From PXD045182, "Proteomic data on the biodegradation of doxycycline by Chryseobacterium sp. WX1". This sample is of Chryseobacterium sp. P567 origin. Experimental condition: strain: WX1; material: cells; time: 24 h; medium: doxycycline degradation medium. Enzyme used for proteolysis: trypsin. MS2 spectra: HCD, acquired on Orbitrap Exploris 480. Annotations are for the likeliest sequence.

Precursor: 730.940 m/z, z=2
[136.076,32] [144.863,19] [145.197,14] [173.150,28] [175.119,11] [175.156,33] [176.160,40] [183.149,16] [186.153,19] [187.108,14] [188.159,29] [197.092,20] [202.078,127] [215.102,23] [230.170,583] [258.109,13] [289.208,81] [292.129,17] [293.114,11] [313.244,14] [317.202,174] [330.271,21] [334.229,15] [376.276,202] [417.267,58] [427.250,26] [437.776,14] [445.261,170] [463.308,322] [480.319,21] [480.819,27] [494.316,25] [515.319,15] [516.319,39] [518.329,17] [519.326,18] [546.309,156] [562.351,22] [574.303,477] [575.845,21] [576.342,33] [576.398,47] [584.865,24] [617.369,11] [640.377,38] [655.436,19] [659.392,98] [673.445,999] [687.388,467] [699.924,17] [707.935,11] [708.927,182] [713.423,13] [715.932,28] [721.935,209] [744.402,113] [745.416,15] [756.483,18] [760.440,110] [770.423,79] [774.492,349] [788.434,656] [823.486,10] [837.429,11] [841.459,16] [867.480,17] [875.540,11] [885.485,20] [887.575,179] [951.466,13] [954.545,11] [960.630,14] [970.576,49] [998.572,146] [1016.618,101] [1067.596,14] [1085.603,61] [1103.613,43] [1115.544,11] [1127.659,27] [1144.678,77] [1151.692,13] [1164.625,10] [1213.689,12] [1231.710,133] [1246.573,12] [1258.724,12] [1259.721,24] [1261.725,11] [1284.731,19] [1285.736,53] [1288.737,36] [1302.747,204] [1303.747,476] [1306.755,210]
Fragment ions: 376.28 y1 | 463.31 y2 | 576.40 y3 | 673.45 y4 | 774.49 y5 | 887.58 y6 | 1016.62 y7 | 1144.68 y8 | 317.20 b1 | 445.26 b2 | 574.30 b3 | 687.39 b4 | 788.43 b5 | 885.49 b6 | 998.57 b7 | 1085.60 b8 | 655.44 y4-H2O | 756.48 y5-H2O | 1127.66 y8-NH3 | 427.25 b2-H2O | 770.42 b5-H2O | 867.48 b6-H2O | 1067.60 b8-H2O | 289.21 a1 | 417.27 a2 | 546.31 a3 | 659.39 a4 | 760.44 a5 | 970.58 a7 | 721.94 precursor-H2O^2 | 258.11 int. QE | 230.17 intact tag
Likeliest peptide: [TMT6plex]-SQELTPISK[TMT6plex] (0.99)
Mods: a TMT 6/10/11-plex tag on the N-terminus and a TMT 6/10/11-plex tag on K9 | Formula: C59[13C]8H115N13[15N]2O20 | Calculated monoisotopic mass: 1459.8652 Da | Share of listed intensity explained: 70% | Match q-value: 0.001 | Order taken from the database: none